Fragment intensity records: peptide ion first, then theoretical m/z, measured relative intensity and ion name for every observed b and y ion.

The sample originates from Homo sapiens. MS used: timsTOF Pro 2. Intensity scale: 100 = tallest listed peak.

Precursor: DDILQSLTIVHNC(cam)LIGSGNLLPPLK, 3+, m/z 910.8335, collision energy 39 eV
344.15   57% <b3>
357.25   24% <y3>
454.30   100% <y4>
457.23   44% <b4>
567.39   30% <y5>
585.29   15% <b5>
672.32   22% <b6>
675.36   39% <b12++>
680.47   31% <y6>
755.37   46% <b13++>
785.40   22% <b7>
816.95   36% <y15++>
851.53   14% <y8>
866.48   27% <y16++>
868.46   25% <b15++>
923.02   34% <y17++>
938.57   59% <y9>
973.55   36% <y18++>
995.59   32% <y10>
1073.61   40% <y20++>
1082.56   41% <b20++>
1098.60   31% <b10>
1108.67   26% <y11>
1137.64   44% <y21++>
1139.10   29% <b21++>
1194.18   8% <y22++>

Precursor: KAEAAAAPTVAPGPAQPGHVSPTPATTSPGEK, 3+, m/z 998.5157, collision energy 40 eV
430.23   64% <y4>
471.26   22% <b5>
613.33   74% <b7>
781.89   100% <y16++>
887.45   44% <y9>
911.48   74% <b20++>
1172.58   55% <y12>
1191.11   49% <y25++>
1297.66   5% <y28++>

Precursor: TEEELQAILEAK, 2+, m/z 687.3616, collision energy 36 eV
231.10   100% <b2>
347.19   63% <y3>
360.14   69% <b3>
460.28   38% <y4>
489.18   57% <b4>
573.36   51% <y5>
602.27   81% <b5>
644.40   66% <y6>
730.33   96% <b6>
772.46   65% <y7>
801.36   83% <b7>
885.54   24% <y8>
914.45   31% <b8>
1014.58   46% <y9>
1143.63   60% <y10>
1272.67   67% <y11>

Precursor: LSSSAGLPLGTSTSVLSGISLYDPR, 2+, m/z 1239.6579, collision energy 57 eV
272.17   65% <y2>
375.19   100% <b4>
503.25   41% <b6>
616.33   42% <b7>
663.35   62% <y5>
713.38   7% <b8>
920.48   47% <y8>
1007.52   78% <y9>

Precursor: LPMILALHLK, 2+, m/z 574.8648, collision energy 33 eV
260.20   51% <y2>
342.18   100% <b3>
568.35   63% <b5>
807.55   96% <y7>
938.59   72% <y8>
1035.64   67% <y9>

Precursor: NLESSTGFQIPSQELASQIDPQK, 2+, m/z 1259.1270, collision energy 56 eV
372.22   75% <y3>
444.21   72% <b4>
600.34   86% <y5>
689.31   50% <b7>
728.39   75% <y6>
815.43   61% <y7>
836.38   79% <b8>
964.44   100% <b9>
1077.52   57% <b10>
1440.73   93% <y13>
1631.79   43% <b15>

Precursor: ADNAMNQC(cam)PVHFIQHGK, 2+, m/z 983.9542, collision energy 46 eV
341.19   79% <y3>
617.23   75% <b6>
866.46   65% <y7>
1062.58   41% <y9>
1101.45   100% <b10>
1595.76   18% <y13>

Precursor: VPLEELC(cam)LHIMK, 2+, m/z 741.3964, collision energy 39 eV
278.15   88% <y2>
528.30   59% <y4>
568.30   94% <b5>
641.38   73% <y5>
681.38   74% <b6>
801.41   94% <y6>
914.50   84% <y7>
954.50   73% <b8>
1043.54   88% <y8>
1172.58   28% <y9>
1204.64   65% <b10>
1285.66   100% <y10>
1382.72   48% <y11>

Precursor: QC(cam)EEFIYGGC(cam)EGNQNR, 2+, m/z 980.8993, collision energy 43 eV
417.22   76% <y3>
547.18   82% <b4>
588.28   100% <y5>
694.25   48% <b5>
807.33   62% <b6>
970.40   49% <b7>
991.40   59% <y9>
1154.46   75% <y10>
1244.47   54% <b10>
1267.55   78% <y11>

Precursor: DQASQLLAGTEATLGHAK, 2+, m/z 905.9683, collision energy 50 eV
315.13   84% <b3>
355.21   66% <y3>
402.16   100% <b4>
412.23   86% <y4>
525.31   31% <y5>
530.22   63% <b5>
643.30   18% <b6>
697.40   39% <y7>
756.39   80% <b7>
826.44   54% <y8>
827.43   58% <b8>
927.49   60% <y9>
984.51   49% <y10>
985.49   58% <b10>
1055.55   84% <y11>
1168.63   95% <y12>
1281.72   28% <y13>
1496.81   62% <y15>
1593.79   42% <b16>

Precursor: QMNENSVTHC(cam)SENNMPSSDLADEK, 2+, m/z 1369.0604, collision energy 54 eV
462.22   59% <y4>
575.30   37% <y5>
904.38   100% <b8>
961.45   23% <y9>
1206.53   54% <y11>

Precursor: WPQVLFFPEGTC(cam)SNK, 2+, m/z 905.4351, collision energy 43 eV
412.20   100% <b3>
624.35   78% <b5>
666.29   41% <y6>
795.33   60% <y7>
892.38   40% <y8>
918.49   25% <b7>
1039.45   5% <y9>
1186.52   39% <y10>